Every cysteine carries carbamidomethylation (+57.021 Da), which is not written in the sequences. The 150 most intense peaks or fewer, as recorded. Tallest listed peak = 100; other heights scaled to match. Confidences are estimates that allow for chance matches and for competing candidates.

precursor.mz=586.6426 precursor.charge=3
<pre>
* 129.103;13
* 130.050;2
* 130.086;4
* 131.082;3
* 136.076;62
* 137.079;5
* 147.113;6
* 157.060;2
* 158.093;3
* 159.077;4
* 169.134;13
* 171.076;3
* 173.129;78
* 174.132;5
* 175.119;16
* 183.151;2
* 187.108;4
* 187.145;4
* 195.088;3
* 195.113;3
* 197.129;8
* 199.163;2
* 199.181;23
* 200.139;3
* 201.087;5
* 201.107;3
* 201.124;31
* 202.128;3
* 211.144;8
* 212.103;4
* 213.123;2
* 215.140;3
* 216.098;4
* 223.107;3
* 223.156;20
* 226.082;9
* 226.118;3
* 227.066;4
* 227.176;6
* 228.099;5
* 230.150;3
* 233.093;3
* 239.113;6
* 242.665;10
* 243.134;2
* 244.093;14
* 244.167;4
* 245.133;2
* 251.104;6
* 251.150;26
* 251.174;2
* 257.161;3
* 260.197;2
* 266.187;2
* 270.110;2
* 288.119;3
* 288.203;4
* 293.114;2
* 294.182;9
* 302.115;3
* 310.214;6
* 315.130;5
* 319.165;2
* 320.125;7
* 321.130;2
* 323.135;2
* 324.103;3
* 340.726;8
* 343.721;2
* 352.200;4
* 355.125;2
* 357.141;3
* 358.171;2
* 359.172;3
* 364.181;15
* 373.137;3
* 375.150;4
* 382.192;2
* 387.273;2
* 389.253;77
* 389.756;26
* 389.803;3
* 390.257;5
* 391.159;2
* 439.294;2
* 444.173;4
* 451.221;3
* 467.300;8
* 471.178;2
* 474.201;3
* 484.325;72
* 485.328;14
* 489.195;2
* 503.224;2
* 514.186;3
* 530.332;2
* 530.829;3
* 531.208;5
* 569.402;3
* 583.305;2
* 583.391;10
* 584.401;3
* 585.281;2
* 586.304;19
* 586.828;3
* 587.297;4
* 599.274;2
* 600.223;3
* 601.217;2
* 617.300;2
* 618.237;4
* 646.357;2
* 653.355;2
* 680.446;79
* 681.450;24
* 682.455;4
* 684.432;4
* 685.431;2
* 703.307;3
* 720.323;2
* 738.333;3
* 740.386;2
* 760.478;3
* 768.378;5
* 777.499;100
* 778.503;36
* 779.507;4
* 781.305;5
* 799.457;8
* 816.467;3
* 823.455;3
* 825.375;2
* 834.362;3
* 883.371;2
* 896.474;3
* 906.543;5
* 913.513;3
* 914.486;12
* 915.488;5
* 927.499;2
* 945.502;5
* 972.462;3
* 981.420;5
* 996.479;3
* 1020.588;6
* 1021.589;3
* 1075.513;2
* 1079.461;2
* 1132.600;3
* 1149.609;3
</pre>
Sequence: SLYSSAENEPPVPLVR - confident
Modifications: none | Theoretical neutral mass: 1756.8996 Da | Precursor error: +3.6 ppm
Peak identities: internal SA-CO = 131.08, imm. Y = 136.08, imm. Y M+1 = 137.08, y1-NH3 = 158.09, internal SA = 159.08, internal PV-CO = 169.13, a2 = 173.13, a2 M+1 = 174.13, y1 = 175.12, internal PL-CO = 183.15, internal PP = 195.11, internal PV = 197.13, internal AE = 201.09, b2 = 201.12, b2 M+1 = 202.13, internal PL = 211.14, internal EN-CO = 216.10, internal YS-CO = 223.11, internal EN-H2O = 226.08, internal YS-H2O = 233.09, y4^2+ = 242.67, internal EN = 244.09, internal YS = 251.10, y2-NH3 = 257.16, internal SAE-H2O = 270.11, internal SAE = 288.12, internal PPV = 294.18, internal VPL = 310.21, internal AEN = 315.13, y6^2+ = 340.73, internal ENE-H2O = 355.13, b3 = 364.18, internal ENE = 373.14, internal SSAE = 375.15, y3 = 387.27, y7^2+ = 389.25, y7^2+ M+1 = 389.76, y7^2+ M+2 = 390.26, internal AENE = 444.17, b4 = 451.22, y4-NH3 = 467.30, y4 = 484.33, y4 M+1 = 485.33, y5 = 583.39, y6 = 680.45, y6 M+1 = 681.45, y6 M+2 = 682.46, b7-H2O = 720.32, b7 = 738.33, y7-NH3 = 760.48, y7 = 777.50, y7 M+1 = 778.50, y7 M+2 = 779.51, b8-H2O = 834.36, y8 = 906.54, b9 = 981.42, y9 = 1020.59, y9 M+1 = 1021.59, y10-NH3 = 1132.60

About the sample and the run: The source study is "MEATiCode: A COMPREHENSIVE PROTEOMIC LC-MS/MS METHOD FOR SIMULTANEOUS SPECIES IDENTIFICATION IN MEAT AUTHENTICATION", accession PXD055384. Oven-cooked meat, solvent rinses, ammonium bicarbonate extraction, SDC in-solution trypsin digestion with DTT/IAA, ZipTip C18 desalting; nano-UHPLC C18 35-min gradient, Q Exactive Plus positive mode Top10 DDA. The sample: extract: ammonium bicarbonate protein extract, tryptic digest. The sample was digested using trypsin. Fragmentation | HCD.